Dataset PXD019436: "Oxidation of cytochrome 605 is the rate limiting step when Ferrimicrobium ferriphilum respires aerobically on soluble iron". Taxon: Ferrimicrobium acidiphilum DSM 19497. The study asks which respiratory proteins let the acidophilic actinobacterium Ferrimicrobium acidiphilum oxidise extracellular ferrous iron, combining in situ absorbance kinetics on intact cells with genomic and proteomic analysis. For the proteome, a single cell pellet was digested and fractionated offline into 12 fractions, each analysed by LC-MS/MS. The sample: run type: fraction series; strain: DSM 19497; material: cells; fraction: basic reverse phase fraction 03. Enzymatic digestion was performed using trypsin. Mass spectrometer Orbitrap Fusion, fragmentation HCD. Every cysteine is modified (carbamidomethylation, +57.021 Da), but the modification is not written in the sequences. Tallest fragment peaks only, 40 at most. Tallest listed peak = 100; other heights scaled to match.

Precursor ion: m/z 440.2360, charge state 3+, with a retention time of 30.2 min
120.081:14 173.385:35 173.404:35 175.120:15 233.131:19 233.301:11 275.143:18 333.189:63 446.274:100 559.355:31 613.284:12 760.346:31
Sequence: M[Oxidation]IGHTGFIISAR (confidence 90%)
PTMs: oxidation on M1; Molecular formula: C58H95N17O16S; Theoretical neutral mass: 1317.6863 Da; Precursor mass error: -0.1 ppm; Taxon: Ferrimicrobium acidiphilum; Observed mass: 1317.686 Da; Residues the ladder does not order: M1-G6, S10-A11
Peak annotations:
ion	m/z
immonium F	120.081
y1	175.120
a2	233.131
y3	333.189
y4	446.274
y5	559.355
b6	613.284
b7	760.346